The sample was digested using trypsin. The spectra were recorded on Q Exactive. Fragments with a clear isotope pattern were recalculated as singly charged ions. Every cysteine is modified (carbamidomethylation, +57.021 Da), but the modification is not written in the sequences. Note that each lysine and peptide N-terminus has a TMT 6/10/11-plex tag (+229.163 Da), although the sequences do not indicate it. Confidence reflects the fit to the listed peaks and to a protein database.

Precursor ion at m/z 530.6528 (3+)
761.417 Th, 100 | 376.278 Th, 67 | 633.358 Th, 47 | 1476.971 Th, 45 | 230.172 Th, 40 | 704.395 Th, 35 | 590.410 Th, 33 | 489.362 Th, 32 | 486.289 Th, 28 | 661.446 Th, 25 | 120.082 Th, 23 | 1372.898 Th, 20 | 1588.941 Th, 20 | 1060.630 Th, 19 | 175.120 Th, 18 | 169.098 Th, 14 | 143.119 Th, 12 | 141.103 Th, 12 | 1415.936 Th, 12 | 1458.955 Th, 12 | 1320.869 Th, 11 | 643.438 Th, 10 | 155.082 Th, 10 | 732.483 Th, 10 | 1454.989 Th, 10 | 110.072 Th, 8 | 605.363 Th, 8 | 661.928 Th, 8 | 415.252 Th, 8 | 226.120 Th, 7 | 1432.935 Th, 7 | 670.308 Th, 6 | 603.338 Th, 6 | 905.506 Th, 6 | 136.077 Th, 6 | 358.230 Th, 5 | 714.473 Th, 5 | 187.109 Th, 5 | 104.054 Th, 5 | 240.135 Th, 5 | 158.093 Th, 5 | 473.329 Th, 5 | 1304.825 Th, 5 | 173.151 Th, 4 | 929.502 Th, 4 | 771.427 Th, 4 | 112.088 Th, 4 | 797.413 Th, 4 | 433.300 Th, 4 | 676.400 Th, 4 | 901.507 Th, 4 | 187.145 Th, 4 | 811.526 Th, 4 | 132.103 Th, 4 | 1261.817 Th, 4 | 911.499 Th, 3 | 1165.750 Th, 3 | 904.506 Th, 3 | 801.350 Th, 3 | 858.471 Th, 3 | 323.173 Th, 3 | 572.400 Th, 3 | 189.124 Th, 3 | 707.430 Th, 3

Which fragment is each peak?
761.417 = b6; 376.278 = y1; 633.358 = b4; 230.172 = whole tag; 704.395 = b5; 590.410 = y3; 489.362 = y2; 486.289 = b3; 661.446 = y4; 120.082 = immonium F; 169.098 = int PA; 141.103 = int PA-CO; 643.438 = y4-H2O; 155.082 = int GP; 732.483 = y5; 605.363 = a4; 415.252 = b2; 226.120 = int AGP; 358.230 = b1; 714.473 = y5-H2O; 240.135 = int PAA; 929.502 = b8; 676.400 = a5; 901.507 = a8; 811.526 = y6-H2O; 911.499 = b8-H2O; 858.471 = b7; 572.400 = y3-H2O

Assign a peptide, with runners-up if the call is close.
{"QGAFAGPAATLK": "almost certain, 99%"}

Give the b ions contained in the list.
b1, b2, b3, b4, b5, b6, b7 and b8.

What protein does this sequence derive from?
Putative 4-hydroxy-4-methyl-2-oxoglutarate aldolase (H16_A2230, Q0K9J4), residues 34 to 45.